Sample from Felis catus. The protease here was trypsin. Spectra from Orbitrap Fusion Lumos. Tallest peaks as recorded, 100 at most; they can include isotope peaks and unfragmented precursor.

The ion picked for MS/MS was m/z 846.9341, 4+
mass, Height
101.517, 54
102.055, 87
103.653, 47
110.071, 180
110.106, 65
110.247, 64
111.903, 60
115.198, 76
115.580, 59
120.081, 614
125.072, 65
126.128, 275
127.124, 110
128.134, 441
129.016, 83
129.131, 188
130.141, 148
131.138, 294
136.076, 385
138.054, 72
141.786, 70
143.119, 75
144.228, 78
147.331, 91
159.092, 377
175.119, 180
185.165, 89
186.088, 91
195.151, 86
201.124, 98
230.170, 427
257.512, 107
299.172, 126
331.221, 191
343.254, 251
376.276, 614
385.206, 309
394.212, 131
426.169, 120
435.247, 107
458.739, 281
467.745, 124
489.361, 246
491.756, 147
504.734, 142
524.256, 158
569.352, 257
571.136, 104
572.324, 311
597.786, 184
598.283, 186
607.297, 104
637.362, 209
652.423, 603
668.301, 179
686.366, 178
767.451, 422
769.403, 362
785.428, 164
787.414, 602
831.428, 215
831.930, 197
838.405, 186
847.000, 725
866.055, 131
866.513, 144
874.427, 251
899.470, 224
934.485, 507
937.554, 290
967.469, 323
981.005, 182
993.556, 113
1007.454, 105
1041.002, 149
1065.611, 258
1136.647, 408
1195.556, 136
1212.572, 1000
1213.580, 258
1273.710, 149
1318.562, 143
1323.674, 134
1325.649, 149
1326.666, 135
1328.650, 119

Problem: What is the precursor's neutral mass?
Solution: A neutral mass of 3383.707 Da follows from (m/z − 1.00728) × 4.

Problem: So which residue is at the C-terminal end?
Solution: Residue: lysine (K).

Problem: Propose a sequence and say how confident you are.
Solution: (+229.16)-DVQNTFYDIVAEVGAMEHAQAVDYIK(+229.16)
Match probability: 99%
Competing matches: n/a

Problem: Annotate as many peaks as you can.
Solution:
immonium E: 102.06
immonium H: 110.07
immonium F: 120.08
tag reporter: 126.13
tag reporter: 127.12
tag reporter: 128.13
tag reporter: 129.13
tag reporter: 130.14
tag reporter: 131.14
immonium Y: 136.08
cleaved tag: 230.17
internal QAV: 299.17
y1: 376.28
internal FYD: 426.17
y2: 489.36
b3: 572.32
y9^2: 637.36
y3: 652.42
b4: 686.37
y4: 767.45
b5-18: 769.40
b5: 787.41
y13^2: 831.43
y13^2 13C: 831.93
y5: 866.51
b6: 934.49
y6: 937.55
y16^2: 981.01
y7: 1065.61
y8: 1136.65
b8-17: 1195.56
b8: 1212.57
b8 13C: 1213.58
y9: 1273.71
b9: 1325.65

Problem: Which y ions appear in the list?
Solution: y1, y2, y3, y4, y5, y6, y7, y8, y9, y13 and y16.

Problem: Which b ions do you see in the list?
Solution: b3, b4, b5, b6, b8 and b9.

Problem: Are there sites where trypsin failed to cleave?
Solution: None were missed.

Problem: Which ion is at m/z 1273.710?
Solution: That peak, m/z 1273.710, is y9: the last 9 residues (HAQAVDYIK), charge 1+.